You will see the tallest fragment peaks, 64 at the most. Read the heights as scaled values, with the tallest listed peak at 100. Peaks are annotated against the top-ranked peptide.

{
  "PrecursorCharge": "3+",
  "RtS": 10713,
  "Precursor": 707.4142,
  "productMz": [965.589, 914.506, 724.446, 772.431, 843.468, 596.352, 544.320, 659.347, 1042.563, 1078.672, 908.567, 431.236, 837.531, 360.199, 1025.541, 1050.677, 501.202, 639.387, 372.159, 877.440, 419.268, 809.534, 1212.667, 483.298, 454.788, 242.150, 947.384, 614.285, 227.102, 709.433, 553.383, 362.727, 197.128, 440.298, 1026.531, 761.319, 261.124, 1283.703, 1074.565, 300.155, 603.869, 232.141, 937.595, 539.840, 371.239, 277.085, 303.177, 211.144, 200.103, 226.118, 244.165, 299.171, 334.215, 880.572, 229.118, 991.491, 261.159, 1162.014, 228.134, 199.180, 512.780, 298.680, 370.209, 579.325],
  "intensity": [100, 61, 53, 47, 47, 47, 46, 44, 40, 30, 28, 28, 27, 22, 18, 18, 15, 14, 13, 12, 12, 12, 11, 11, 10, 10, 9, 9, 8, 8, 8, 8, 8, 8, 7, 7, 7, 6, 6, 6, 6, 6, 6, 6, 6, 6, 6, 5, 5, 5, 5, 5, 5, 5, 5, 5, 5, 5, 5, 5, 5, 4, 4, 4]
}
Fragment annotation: 200.10 (int. QA); 228.13 (int. IGG); 229.12 (int. LD); 232.14 (y2); 242.15 (int. IQ); 299.17 (int. GIQ); 300.16 (int. ALD); 303.18 (y3); 334.22 (b7^2+); 360.20 (y4); 362.73 (b8^2+); 370.21 (int. AGIQ); 419.27 (b9^2+); 431.24 (y5); 440.30 (b4); 454.79 (b10^2+); 483.30 (b11^2+); 512.78 (y11-H2O^2+); 539.84 (b12^2+); 544.32 (y6); 553.38 (b5); 603.87 (b13^2+); 639.39 (b14^2+); 659.35 (y7); 724.45 (b8); 772.43 (y8); 809.53 (a9); 837.53 (b9); 843.47 (y9); 880.57 (a10); 908.57 (b10); 914.51 (y10); 937.60 (a11); 965.59 (b11); 1025.54 (y11-NH3); 1042.56 (y11); 1050.68 (a12); 1078.67 (b12); 1212.67 (y13); 1283.70 (y14)
Potential peptides:
1. RALVIGGGIAGIQAALDIAGAGR [99%]
Formula: C92H162N30O27 | Precursor mass error: -0.8 ppm | Bonds covered: 17 of 22 | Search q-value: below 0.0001 | Protein's organism: Chlorobaculum tepidum | Measured neutral mass: 2119.221 Da

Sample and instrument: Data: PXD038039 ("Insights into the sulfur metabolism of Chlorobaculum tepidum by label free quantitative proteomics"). Taxon: Chlorobaculum tepidum TLS. Sample conditions: material: whole cell lysate; time: 40 hours post incubation. Enzymatic digestion was performed using trypsin. Frag. method: HCD.